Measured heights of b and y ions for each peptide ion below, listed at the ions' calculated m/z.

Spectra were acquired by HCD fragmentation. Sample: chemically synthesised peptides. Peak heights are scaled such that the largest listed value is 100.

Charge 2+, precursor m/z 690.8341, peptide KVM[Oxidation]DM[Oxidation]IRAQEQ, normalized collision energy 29
"147.0764","28" [y1] "228.1707","28" [b2] "276.1190","14" [y2]
"375.2061","12" [b3] "404.1776","5" [y3] "453.7304","2" [b7++]
"475.2147","6" [y4] "489.2490","2" [b8++] "490.2330","74" [b4]
"553.2783","25" [b9++] "577.2524","9" [y9++] "617.7996","100" [b10++]
"631.3158","37" [y5] "637.2684","4" [b5] "744.3999","20" [y6]
"750.3525","7" [b6] "891.4353","53" [y7] "906.4536","5" [b7]
"977.4907","5" [b8] "1006.4622","22" [y8] "1105.5493","4" [b9]
"1153.4977","41" [y9] "1234.5918","6" [b10] "1252.5660","17" [y10]

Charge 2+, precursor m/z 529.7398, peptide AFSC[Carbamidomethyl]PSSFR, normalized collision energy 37
"175.1190","42" [y1] "219.1128","21" [b2] "297.1557","8" [y5++]
"306.1448","3" [b3] "322.1874","3" [y2] "409.2194","3" [y3]
"496.2514","9" [y4] "593.3042","100" [y5] "753.3348","15" [y6]
"840.3669","67" [y7]

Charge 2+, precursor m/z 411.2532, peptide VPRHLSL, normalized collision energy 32
"110.0706","5" [imm. H] "132.1019","25" [y1] "197.1284","2" [b2]
"219.1339","40" [y2] "245.6479","16" [b4++] "302.1899","7" [b5++]
"345.7059","21" [b6++] "353.2296","20" [b3] "361.7190","39" [y6++]
"469.2769","5" [y4] "490.2885","85" [b4] "603.3726","18" [b5]
"625.3780","16" [y5] "690.4045","6" [b6] "722.4308","100" [y6]

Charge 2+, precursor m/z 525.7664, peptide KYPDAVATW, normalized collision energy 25
"205.0972","100" [y1] "292.1656","12" [b2] "306.1448","73" [y2]
"337.6790","3" [b6++] "373.1976","6" [b7++] "377.1819","8" [y3]
"423.7214","7" [b8++] "476.2504","2" [y4] "504.2453","3" [b4]
"575.2824","8" [b5] "674.3508","28" [b6] "745.3879","48" [b7]
"759.3672","6" [y7] "846.4356","56" [b8]

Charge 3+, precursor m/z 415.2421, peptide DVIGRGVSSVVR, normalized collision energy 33
"175.1190","18" [y1] "215.1026","7" [b2] "274.1874","3" [y2]
"373.2558","3" [y3] "458.7698","33" [y9++] "460.2878","5" [y4]
"515.3118","100" [y10++] "547.3198","8" [y5] "564.8460","2" [y11++]
"646.3882","1" [y6] "703.4097","11" [y7]

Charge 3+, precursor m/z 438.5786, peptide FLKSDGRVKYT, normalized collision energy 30
"120.0655","35" [y1] "261.1598","12" [b2] "283.1288","13" [y2]
"362.2110","46" [y6++] "389.2547","3" [b3] "402.7218","2" [b7++]
"411.2238","2" [y3] "419.7245","1" [y7++] "463.2405","24" [y8++]
"476.2867","2" [b4] "516.3035","13" [b9++] "527.2880","100" [y9++]
"583.8300","34" [y10++] "591.3137","16" [b5] "597.8351","13" [b10++]
"723.4148","10" [y6] "838.4418","9" [y7] "925.4738","33" [y8]

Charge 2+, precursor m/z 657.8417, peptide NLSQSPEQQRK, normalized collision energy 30
"147.1128","5" [y1] "228.1343","74" [b2] "303.2139","6" [y2]
"315.1663","14" [b3] "393.2169","6" [y6++] "431.2725","7" [y3]
"436.7329","11" [y7++] "443.2249","5" [b4] "500.7621","10" [y8++]
"530.2569","18" [b5] "544.2782","100" [y9++] "559.3311","13" [y4]
"584.7889","1" [b10++] "600.8202","28" [y10++] "688.3737","5" [y5]
"785.4265","95" [y6] "872.4584","78" [y7] "1000.5170","42" [y8]
"1087.5491","92" [y9] "1168.5706","2" [b10]

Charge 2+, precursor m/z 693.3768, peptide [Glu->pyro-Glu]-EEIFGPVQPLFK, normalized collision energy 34
"147.1128","11" [y1] "241.0819","7" [b2] "294.1812","26" [y2]
"354.1660","38" [b3] "407.2653","5" [y3] "414.7525","42" [y7++]
"443.2633","8" [y8++] "501.2344","10" [b4] "504.3181","100" [y4]
"516.7975","2" [y9++] "558.2559","8" [b5] "632.3766","15" [y5]
"731.4450","9" [y6] "828.4978","38" [y7] "885.5193","61" [y8]
"1032.5876","11" [y9]

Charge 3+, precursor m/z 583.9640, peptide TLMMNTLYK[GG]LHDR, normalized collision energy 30
"175.1190","17" [y1] "215.1390","65" [b2] "290.1459","16" [y2]
"346.1795","10" [b3] "391.7170","3" [y5++] "427.2048","25" [y3]
"473.2487","10" [y6++] "529.7907","12" [y7++] "540.2889","27" [y4]
"580.3146","18" [y8++] "591.2629","5" [b5] "637.3360","46" [y9++]
"702.8563","63" [y10++] "768.3765","100" [y11++] "782.4268","31" [y5]
"824.9185","4" [y12++] "945.4901","51" [y6] "1058.5741","18" [y7]
"1159.6218","11" [y8] "1273.6648","9" [y9]

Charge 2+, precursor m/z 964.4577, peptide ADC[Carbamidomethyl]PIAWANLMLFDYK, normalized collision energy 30
"147.1128","14" [y1] "187.0713","10" [b2] "310.1761","47" [y2]
"347.1020","96" [b3] "425.2031","31" [y3] "444.1548","19" [b4]
"557.2388","31" [b5] "572.2715","46" [y4] "628.2759","31" [b6]
"685.3555","45" [y5] "686.3419","13" [y11++] "791.4103","22" [y13++]
"814.3552","18" [b7] "816.3961","33" [y6] "871.4257","11" [y14++]
"885.3923","9" [b8] "929.4801","15" [y7] "1043.5231","49" [y8]
"1112.5193","8" [b10] "1114.5602","100" [y9] "1300.6394","91" [y10]
"1371.6765","84" [y11] "1484.7606","11" [y12] "1581.8134","34" [y13]

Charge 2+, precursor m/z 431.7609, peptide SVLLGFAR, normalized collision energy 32
"175.1190","18" [y1] "187.1077","55" [b2] "246.1561","2" [y2]
"282.1686","2" [y5++] "300.1918","19" [b3] "393.2245","6" [y3]
"450.2459","100" [y4] "563.3300","78" [y5] "676.4141","96" [y6]

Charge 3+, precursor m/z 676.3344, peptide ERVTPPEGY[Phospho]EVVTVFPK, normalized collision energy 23
"147.1128","14" [y1] "244.1656","55" [y2] "292.1635","6" [b5++]
"340.6899","6" [b6++] "391.2340","43" [y3] "405.2112","6" [b7++]
"433.7220","7" [b8++] "486.2671","96" [b4] "490.3024","15" [y4]
"555.2368","32" [b9++] "591.3501","74" [y5] "609.7939","31" [y10++]
"619.7581","90" [b10++] "669.2923","37" [b11++] "690.4185","100" [y6]
"718.8265","21" [b12++] "722.8416","15" [y12++] "769.3503","7" [b13++]
"771.3680","100" [y13++] "789.4869","44" [y7] "809.4152","64" [b7]
"866.4366","7" [b8] "918.5295","26" [y8] "1161.5592","5" [y9]
"1218.5806","13" [y10] "1238.5089","23" [b10] "1337.5773","6" [b11]

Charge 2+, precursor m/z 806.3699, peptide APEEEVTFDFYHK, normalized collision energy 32
"147.1128","15" [y1] "169.0972","65" [b2] "284.1717","90" [y2]
"298.1397","40" [b3] "427.1823","32" [b4] "447.2350","31" [y3]
"528.7611","2" [y8++] "556.2249","39" [b5] "594.3035","51" [y4]
"655.2933","18" [b6] "657.8037","2" [y10++] "709.3304","27" [y5]
"722.3250","5" [y11++] "733.3171","4" [b12++] "756.3410","6" [b7]
"770.8514","46" [y12++] "856.3988","43" [y6] "903.4094","2" [b8]
"957.4465","100" [y7] "1018.4364","6" [b9] "1056.5149","62" [y8]
"1185.5575","43" [y9] "1314.6001","43" [y10] "1443.6427","32" [y11]
"1540.6954","3" [y12]